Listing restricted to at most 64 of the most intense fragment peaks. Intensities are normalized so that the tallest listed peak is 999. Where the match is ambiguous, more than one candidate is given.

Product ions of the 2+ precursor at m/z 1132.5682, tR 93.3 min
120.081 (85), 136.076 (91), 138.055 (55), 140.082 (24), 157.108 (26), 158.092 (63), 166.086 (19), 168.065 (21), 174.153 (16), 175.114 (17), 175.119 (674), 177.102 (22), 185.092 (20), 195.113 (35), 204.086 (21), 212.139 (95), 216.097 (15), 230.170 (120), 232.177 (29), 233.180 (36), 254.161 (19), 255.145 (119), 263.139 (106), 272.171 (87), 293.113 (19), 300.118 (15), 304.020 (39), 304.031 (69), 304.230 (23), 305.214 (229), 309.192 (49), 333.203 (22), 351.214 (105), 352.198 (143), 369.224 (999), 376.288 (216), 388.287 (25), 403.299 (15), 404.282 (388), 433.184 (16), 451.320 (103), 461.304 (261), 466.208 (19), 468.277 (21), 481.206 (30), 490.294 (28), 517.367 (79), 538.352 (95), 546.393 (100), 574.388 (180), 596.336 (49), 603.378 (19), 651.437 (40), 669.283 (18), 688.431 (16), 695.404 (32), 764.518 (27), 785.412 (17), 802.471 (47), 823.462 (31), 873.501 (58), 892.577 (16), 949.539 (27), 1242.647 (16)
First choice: [TMTpro]-VLGNNFYEYYVNDPPR (prob. 99%)
Modifications: a TMTpro tag on the N-terminus
Bonds covered: 9 of 15
Source protein: GTP cyclohydrolase 1 feedback regulatory protein (Gchfr, P70552)
Location: 39-54
Observed mass: 2263.122 Da
Order taken from the database: Y7-D13
Peak assignments: 369.224: y3, 175.119: y1, 404.282: b1, 305.214: cleaved tag, 376.288: a1, 574.388: b3, 352.198: y3-NH3, 255.145: y2-NH3, 263.139: int(YV), 351.214: y3-H2O, 546.393: a3, 136.076: immonium Y, 272.171: y2, 120.081: immonium F, 517.367: b2, 158.092: y1-NH3, 802.471: b5, 195.113: int(PP), 949.539: b6, 157.108: y1-H2O, 293.113: int(YE), 254.161: y2-H2O, 688.431: b4, 433.184: int(GNNF)

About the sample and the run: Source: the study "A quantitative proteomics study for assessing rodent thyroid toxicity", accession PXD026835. Taxonomy: Rattus norvegicus. Experimental condition: strain: Wistar (RjHan:WI), male; material: liver; fraction: 2. Enzymatic digestion was performed using trypsin. Tandem mass spectra were obtained on Q Exactive HF by means of HCD fragmentation.